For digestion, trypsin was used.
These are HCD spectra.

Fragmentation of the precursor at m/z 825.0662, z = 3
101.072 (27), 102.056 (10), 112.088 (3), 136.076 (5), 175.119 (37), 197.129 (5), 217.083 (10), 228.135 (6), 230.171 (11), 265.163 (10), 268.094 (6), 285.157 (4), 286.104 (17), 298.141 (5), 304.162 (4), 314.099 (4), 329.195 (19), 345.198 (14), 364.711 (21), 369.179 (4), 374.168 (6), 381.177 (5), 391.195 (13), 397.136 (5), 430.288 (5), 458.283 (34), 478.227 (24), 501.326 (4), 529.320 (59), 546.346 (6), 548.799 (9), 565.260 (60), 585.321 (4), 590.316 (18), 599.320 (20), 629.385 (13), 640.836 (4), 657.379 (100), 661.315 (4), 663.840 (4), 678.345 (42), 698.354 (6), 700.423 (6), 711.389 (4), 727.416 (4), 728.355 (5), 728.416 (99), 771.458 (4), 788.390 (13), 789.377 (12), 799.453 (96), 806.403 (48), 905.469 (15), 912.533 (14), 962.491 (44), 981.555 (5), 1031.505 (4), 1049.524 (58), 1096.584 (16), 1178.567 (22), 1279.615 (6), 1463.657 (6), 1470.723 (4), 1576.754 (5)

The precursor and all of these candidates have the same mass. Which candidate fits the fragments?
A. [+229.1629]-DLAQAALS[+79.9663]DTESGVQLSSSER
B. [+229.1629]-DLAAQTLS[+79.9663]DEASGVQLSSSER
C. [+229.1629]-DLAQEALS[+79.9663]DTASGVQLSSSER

A fits best.

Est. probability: 99%
Fragment annotation:
101.072 → immonium Q
102.056 → immonium E
112.088 → immonium R-17
175.119 → y(1)
217.083 → internal-DT
228.135 → internal-VQ
230.171 → cleaved tag
285.157 → internal-GVQ
304.162 → y(2)
345.198 → b(1)
374.168 → y(3)-17
391.195 → y(3)
430.288 → a(2)
458.283 → b(2)
478.227 → y(4)
501.326 → a(3)
529.320 → b(3)
565.260 → y(5)
629.385 → a(4)
657.379 → b(4)
661.315 → y(6)-17
678.345 → y(6)
700.423 → a(5)
711.389 → b(5)-17
728.416 → b(5)
771.458 → a(6)
788.390 → y(7)-18
789.377 → y(7)-17
799.453 → b(6)
806.403 → y(7)
905.469 → y(8)
912.533 → b(7)
962.491 → y(9)
981.555 → b(8)-98
1031.505 → y(10)-18
1049.524 → y(10)
1096.584 → b(9)-98
1178.567 → y(11)
1279.615 → y(12)
1463.657 → y(14)-98
1470.723 → b(13)-98
1576.754 → y(15)-98